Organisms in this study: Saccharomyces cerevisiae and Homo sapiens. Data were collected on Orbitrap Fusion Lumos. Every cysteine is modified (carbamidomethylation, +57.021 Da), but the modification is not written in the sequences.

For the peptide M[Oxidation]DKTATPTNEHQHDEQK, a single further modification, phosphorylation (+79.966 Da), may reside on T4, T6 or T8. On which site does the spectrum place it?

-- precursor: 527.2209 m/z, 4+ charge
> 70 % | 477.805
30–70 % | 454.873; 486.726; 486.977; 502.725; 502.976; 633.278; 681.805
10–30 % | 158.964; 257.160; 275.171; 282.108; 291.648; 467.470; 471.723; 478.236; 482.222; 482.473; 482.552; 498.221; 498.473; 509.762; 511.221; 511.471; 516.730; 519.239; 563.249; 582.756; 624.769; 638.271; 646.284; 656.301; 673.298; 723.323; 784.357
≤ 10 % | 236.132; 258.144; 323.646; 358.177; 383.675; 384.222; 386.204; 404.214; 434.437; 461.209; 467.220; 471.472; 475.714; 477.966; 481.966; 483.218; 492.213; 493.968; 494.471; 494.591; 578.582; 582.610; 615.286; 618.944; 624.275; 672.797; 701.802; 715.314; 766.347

Ion(s) b_4 at 492.213 and b_5 at 563.249: match for T6, no match for T4. Judged by y_11 3+ at 454.873, y_10 2+ at 633.278 and y_11 2+ at 681.805, the fit is to T6 and not to T8. The modified site is T6, giving M[Oxidation]DKTAT[Phospho]PTNEHQHDEQK.

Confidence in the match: confident, 98%
Peak identities: y_2-H2O 257.16; y_2-NH3 258.14; y_2 275.17; b_6-H3PO4 2+ 323.65; y_6-H2O 2+ 383.68; y_3-H2O 386.20; y_3 404.21; y_11 3+ 454.87; y_7 2+ 461.21; b_4 492.21; precursor-H3PO4 4+ 502.73; precursor-H3PO4 4+ 13C 502.98; precursor-CH4SO 4+ 511.22; precursor-CH4SO 4+ 13C 511.47; y_8-H2O 2+ 516.73; y_4 519.24; b_5 563.25; y_9 2+ 582.76; y_10-H2O 2+ 624.28; y_10-NH3 2+ 624.77; y_10 2+ 633.28; b_6-H3PO4 646.28; y_5 656.30; y_11-H2O 2+ 672.80; y_11-NH3 2+ 673.30; y_11 2+ 681.81; y_12-H3PO4 2+ 723.32; y_6-H2O 766.35; y_6 784.36